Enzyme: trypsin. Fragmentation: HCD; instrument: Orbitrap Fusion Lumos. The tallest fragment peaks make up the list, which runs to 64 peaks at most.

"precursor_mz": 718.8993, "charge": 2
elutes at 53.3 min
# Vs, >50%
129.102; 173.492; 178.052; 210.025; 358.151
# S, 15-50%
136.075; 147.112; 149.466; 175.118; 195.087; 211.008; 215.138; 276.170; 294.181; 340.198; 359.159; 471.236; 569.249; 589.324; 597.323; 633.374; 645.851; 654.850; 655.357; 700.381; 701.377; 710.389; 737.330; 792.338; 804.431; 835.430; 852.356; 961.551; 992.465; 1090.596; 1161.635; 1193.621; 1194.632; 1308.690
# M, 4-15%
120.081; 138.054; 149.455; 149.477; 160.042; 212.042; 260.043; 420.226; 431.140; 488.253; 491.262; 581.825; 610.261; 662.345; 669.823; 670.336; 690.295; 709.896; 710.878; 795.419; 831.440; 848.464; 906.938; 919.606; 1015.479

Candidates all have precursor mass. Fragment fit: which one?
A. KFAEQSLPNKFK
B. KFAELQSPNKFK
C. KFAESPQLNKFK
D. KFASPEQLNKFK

(B)

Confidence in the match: 0.99
Identified fragments: 147.11 = y1, 294.18 = y2, 633.37 = y5, 848.46 = y7, 961.55 = y8, 1090.60 = y9, 1161.64 = y10, 1308.69 = y11, 654.85 = y11(2+), 276.17 = b2, 589.32 = b5, 804.43 = b7, 645.85 = b11(2+), 129.10 = y1-H2O, 831.44 = y7-NH3, 709.90 = parent-H2O(2+), 710.39 = parent-NH3(2+), 340.20 = PNK internal, 120.08 = Imm-F, 655.36 = y11(2+) isotope